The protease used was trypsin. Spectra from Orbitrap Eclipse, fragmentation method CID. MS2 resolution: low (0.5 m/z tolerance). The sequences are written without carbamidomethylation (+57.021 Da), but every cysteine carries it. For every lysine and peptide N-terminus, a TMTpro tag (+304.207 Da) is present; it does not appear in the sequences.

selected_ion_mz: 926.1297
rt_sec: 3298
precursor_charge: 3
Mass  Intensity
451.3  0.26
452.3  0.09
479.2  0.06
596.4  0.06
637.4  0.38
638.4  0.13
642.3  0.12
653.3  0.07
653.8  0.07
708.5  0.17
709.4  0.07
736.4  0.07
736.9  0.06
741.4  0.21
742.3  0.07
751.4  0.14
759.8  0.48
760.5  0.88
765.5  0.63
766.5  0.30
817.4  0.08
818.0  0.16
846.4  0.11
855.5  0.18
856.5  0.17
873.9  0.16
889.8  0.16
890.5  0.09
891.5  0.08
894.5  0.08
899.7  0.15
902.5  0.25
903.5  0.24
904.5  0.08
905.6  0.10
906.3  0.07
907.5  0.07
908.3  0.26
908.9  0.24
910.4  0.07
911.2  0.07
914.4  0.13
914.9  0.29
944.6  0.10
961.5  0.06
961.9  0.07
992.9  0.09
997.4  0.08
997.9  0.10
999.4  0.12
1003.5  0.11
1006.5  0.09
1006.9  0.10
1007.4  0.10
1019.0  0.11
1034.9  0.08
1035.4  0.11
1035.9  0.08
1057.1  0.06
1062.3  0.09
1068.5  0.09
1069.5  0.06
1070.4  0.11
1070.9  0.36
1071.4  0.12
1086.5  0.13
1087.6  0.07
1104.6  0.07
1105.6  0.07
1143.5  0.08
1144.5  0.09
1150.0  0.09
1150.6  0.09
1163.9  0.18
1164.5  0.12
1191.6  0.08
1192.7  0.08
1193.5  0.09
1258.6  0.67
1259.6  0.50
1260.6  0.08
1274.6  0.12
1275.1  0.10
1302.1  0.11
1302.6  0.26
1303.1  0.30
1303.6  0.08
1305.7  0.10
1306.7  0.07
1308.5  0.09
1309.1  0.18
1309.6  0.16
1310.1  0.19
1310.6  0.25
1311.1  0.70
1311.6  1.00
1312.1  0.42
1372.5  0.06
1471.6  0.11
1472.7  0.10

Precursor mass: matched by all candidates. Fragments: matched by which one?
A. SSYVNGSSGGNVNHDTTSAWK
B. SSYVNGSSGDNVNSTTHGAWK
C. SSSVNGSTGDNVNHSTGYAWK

The answer is B.

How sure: very strong, 99%
Peak assignments: 451.3 [y1 +K], 637.4 [y2 +W], 708.5 [y3 +A], 765.5 [y4 +G], 902.5 [y5 +H], 1003.5 [y6 +T], 1104.6 [y7 +T], 1191.6 [y8 +S], 596.4 [y8++], 1305.7 [y9 +N], 653.3 [y9++], 759.8 [y11++ +NV], 817.4 [y12++ +D], 846.4 [y13++ +G], 889.8 [y14++ +S], 961.5 [y16++ +GS], 1019.0 [y17++ +N], 479.2 [b2 +SS], 642.3 [b3 +Y], 741.4 [b4 +V], 855.5 [b5 +N], 999.4 [b7 +GS], 1086.5 [b8 +S], 1143.5 [b9 +G], 1258.6 [b10 +D], 736.4 [b12++ +NV], 1006.5 [b17++], 1034.9 [b18++ +G], 1070.9 [b19++ +A], 894.5 [b6-H2O], 1068.5 [b8-H2O or y18++], 452.3 [y1 M+1], 638.4 [y2 M+1], 709.4 [y3 M+1], 742.3 [b4 M+1], 766.5 [y4 M+1], 1259.6 [b10 M+1], 1306.7 [y9 M+1]